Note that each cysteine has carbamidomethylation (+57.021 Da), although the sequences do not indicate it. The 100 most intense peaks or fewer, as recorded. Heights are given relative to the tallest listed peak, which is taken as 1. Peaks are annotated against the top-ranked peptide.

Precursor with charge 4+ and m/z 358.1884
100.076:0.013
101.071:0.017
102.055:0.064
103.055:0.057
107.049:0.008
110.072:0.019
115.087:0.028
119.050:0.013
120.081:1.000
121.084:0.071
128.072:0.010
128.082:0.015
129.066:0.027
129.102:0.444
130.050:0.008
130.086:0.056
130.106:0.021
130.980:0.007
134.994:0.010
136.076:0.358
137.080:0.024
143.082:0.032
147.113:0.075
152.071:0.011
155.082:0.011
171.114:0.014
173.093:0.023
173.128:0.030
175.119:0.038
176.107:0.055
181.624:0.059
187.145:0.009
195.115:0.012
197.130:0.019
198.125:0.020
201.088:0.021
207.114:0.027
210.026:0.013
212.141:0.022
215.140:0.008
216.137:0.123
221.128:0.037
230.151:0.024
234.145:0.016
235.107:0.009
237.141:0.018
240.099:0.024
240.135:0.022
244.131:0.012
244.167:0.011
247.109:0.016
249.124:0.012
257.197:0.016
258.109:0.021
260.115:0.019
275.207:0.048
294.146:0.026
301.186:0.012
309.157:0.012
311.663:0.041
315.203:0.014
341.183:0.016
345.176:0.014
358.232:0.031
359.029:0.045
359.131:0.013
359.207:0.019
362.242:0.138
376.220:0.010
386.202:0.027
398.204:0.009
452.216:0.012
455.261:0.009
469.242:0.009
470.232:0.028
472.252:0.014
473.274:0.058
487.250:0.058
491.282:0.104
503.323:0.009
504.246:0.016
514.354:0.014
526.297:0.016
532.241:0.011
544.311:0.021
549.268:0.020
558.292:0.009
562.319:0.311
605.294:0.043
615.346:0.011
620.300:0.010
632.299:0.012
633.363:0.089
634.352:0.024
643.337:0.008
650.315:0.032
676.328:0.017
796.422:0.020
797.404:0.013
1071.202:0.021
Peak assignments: 120.081 imm. F | 129.102 y(1)-18 | 136.076 imm. Y | 562.319 y(5) | 362.242 y(3) | 216.137 internal SK | 491.282 y(4) | 633.363 y(6) | 147.113 y(1) | 121.084 imm. F isotope | 102.055 imm. E | 181.624 y(3)^2 | 473.274 y(4)-18 | 487.250 internal TKEQ | 130.086 y(1)-17 | 275.207 y(2) | 221.128 a(2) | 143.082 internal AA | 115.087 internal AA-28 | 470.232 b(8)^2 | 207.114 internal YA-28 | 386.202 internal KEQ | 230.151 internal TK | 240.099 internal EQ-18 | 137.080 imm. Y isotope | 173.093 internal AE-28 | 212.141 internal TK-18 | 130.106 y(1)-18 isotope | 201.088 internal AE | 258.109 internal EQ | 544.311 y(5)-18 | 549.268 internal KEQY | 796.422 y(7) | 198.125 internal SK-18 | 237.141 y(4)-18^2 | 101.071 imm. Q | 257.197 y(2)-18 | 345.176 internal ESK | 249.124 b(2) | 615.346 y(6)-18 | 235.107 internal YA
What it could be: {"FTKEQYAAESKK": "99%"}
Chemical formula: C64H100N16O21
Error: -0.3 ppm
Matched intensity: 77%
Bond coverage: 8 of 11
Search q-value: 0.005
Protein: Large ribosomal subunit protein uL18 (RPL5, P26321)
Location: 260-271

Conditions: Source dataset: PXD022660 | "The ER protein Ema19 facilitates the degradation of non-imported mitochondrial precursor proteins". The study's record names Chlamydomonas reinhardtii and Saccharomyces cerevisiae. Conditions of this sample: material: cell lysate; medium: full medium with 2% glucose; extract: GFP-Trap co-immunoprecipitation, on-bead tryptic digest. The protein sample was treated with trypsin for digestion. Data were collected on Q Exactive HF. Charge deconvolution was applied to those fragments whose charge was readable.